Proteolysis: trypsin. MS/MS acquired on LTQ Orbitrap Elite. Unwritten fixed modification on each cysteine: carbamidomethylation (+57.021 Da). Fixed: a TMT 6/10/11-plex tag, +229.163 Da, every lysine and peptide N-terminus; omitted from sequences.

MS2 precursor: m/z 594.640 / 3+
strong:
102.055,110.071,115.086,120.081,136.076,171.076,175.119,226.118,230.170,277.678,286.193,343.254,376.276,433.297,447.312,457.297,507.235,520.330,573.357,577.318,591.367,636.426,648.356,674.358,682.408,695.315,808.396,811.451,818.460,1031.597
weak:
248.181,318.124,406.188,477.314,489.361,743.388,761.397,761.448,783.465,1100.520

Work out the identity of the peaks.
175.119 [y1 +R] | 406.188 [y3 +AC] | 507.235 [y4 +T] | 695.315 [y6 +TS] | 808.396 [y7 +L] | 343.254 [b1 +L] | 457.297 [b2 +N] | 682.408 [b4 +PQ] | 811.451 [b5 +E] | 318.124 [y2-NH3] | 226.118 [internal-PQ] | 102.055 [imm. E] | 136.076 [imm. Y] | 230.170 [tag ion]

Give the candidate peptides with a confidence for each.
* LNPQEYLTSTACR: 0.99

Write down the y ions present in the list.
y1, y3, y4, y6 and y7.